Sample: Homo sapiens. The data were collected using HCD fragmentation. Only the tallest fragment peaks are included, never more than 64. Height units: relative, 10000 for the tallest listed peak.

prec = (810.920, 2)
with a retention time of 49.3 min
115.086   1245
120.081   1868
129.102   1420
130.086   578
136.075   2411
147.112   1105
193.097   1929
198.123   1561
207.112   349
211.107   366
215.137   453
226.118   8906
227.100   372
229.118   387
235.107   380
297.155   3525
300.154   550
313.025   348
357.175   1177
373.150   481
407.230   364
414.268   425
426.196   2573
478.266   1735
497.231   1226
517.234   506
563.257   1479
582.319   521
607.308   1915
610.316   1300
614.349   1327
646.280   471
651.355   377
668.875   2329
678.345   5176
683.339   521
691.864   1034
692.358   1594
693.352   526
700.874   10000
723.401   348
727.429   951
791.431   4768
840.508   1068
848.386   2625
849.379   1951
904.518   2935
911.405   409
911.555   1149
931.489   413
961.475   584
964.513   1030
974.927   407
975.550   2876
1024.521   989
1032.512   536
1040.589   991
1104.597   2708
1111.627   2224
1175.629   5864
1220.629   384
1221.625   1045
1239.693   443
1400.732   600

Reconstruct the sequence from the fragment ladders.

At charge 2+, a precursor m/z of 810.920 gives a neutral mass of 1619.825 Da.

Here is the y series, read from the C-terminus and starting from water plus a proton (19.018):
y1 147.112: +128.094 = K
y3 407.230: +260.118 = a gap that may be L/I + M(+15.99), or P + Y (this step gives no order)
y4 478.266: +71.036 = A
y5 607.308: +129.042 = E
y6 678.345: +71.037 = A
y7 791.431: +113.086 = L/I
y8 904.518: +113.087 = L/I
y9 975.550: +71.032 = A
y10 1104.597: +129.047 = E
y11 1175.629: +71.032 = A
y13 1400.732: +225.103 = a gap that may be P + Q (this step gives no order)
From the last y ion up to MH+: 220.10 = a gap that may be G + Y (this step gives no order)

b ladder (N-terminus first), start = proton (1.007):
b ion 517.234: +516.227 = unidentified residues
b ion 646.280: +129.046 = E

What the steps support is <220.10><225.103>AEALLAEA<260.118>K; they leave the rest open. Any L could be I.

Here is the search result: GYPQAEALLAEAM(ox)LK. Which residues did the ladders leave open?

220.10 = GY (calculated 220.085)
225.103 = PQ (calculated 225.111)
260.118 = M(ox)L (calculated 260.119)
Peptide mass: 1619.823 Da (calculated).

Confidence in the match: confident
Ions assigned: 147.112 is y1+ | 407.230 is y3+ | 478.266 is y4+ | 607.308 is y5+ | 678.345 is y6+ | 791.431 is y7+ | 904.518 is y8+ | 975.550 is y9+ | 1104.597 is y10+ | 1175.629 is y11+ | 1400.732 is y13+ | 700.874 is y13++ | 517.234 is b5+ | 646.280 is b6+ | 129.102 is y1-H2O+ | 130.086 is y1-NH3+ | 414.268 is y4-CH4SO+ | 614.349 is y6-CH4SO+ | 727.429 is y7-CH4SO+ | 911.555 is y9-CH4SO+ | 1040.589 is y10-CH4SO+ | 1111.627 is y11-CH4SO+ | 1239.693 is y12-CH4SO+ | 668.875 is y13-CH4SO++ | 691.864 is y13-H2O++ | 692.358 is y13-NH3++ | 193.097 is a2+ | 198.123 is int PQ-CO | 226.118 is int PQ | 297.155 is int PQA | 426.196 is int PQAE | 497.231 is int PQAEA | 610.316 is int PQAEAL | 136.075 is imm Y